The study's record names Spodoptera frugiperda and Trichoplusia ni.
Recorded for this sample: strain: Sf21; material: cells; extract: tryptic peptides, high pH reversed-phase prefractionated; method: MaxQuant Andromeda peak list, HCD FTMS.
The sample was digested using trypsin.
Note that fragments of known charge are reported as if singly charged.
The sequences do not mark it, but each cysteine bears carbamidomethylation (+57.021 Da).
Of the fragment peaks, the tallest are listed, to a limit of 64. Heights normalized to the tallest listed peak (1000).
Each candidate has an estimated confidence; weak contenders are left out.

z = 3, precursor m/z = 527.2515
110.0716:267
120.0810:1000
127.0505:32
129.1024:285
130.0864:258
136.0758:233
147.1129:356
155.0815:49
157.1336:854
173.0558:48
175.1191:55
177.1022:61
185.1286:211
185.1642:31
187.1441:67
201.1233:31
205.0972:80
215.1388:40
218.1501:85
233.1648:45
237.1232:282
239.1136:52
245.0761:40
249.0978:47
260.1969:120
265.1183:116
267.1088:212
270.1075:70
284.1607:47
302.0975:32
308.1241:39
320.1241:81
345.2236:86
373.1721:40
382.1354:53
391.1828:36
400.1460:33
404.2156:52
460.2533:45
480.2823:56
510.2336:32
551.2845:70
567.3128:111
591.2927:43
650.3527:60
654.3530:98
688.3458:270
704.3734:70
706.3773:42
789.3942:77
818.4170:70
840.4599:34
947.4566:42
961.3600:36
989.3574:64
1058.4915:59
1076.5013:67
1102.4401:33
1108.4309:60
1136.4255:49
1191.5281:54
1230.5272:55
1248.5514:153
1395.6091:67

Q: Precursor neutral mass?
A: 1578.733 Da, found by subtracting 1.00728 from the m/z and multiplying the difference by 3.

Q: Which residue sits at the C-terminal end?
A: Lysine (K)

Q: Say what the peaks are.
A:
* 147.1129 = y1 +K
* 260.1969 = y2 +L
* 480.2823 = y4 +GY
* 567.3128 = y5 +S
* 284.1607 = y5++
* 704.3734 = y6 +H
* 818.4170 = y7 +N
* 947.4566 = y8 +E
* 1076.5013 = y9 +E
* 1191.5281 = y10 +D
* 1248.5514 = y11 +G
* 1395.6091 = y12 +F
* 185.1286 = b2 +AL
* 129.1024 = y1-H2O
* 130.0864 = y1-NH3
* 1058.4915 = y9-H2O
* 157.1336 = a2
* 173.0558 = GD internal
* 177.1022 = FG-CO internal
* 205.0972 = FG internal
* 245.0761 = DE internal
* 302.0975 = GDE internal
* 308.1241 = SGY internal
* 320.1241 = FGD internal
* 110.0716 = imm. H
* 120.0810 = imm. F
* 136.0758 = imm. Y

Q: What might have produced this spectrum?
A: {"ALFGDEENHSGYLK": "secure"}

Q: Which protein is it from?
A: CDAN1-interacting nuclease 1 (SFRICE_007340, A0A2H1WZP2, Spodoptera frugiperda), residues 217 to 230; number of other genes with the same peptide: 1.

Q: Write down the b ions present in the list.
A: b2.

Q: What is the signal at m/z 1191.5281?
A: m/z 1191.5281 is due to y10, that is, the last 10 residues (DEENHSGYLK), charge 1+.

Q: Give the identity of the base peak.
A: m/z 120.0810 represents imm. F, namely the immonium ion of phenylalanine.